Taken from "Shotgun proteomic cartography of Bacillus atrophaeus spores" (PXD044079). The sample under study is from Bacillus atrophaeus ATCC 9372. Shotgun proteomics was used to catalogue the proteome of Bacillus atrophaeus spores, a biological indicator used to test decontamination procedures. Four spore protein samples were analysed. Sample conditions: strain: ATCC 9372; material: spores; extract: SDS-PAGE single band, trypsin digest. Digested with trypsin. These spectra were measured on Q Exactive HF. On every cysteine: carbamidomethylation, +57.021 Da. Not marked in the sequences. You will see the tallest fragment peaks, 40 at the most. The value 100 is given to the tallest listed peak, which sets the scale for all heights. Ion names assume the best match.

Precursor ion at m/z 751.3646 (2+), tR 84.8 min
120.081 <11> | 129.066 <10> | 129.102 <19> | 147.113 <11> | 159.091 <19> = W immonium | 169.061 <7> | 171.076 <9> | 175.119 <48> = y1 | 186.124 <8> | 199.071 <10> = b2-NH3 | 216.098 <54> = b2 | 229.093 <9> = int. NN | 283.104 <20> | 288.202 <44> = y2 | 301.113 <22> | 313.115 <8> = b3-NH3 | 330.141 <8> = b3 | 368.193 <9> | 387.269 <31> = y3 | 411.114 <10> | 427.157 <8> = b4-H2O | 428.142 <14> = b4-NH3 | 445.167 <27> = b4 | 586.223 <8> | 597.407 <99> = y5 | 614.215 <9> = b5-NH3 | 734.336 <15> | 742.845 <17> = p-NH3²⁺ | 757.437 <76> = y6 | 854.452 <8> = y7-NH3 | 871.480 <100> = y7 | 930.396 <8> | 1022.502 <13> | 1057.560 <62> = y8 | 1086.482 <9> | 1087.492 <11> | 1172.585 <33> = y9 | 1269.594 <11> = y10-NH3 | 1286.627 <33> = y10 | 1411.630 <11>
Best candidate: TNNDWNCPIVIR
Est. probability: 99%
Alternative assignments: nothing close
Mods: only the fixed ones
Chemical formula: C64H100N20O20S
Bond coverage: 9 of 11
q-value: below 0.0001
Residues whose order the peaks leave open: T1-N2, P8-I9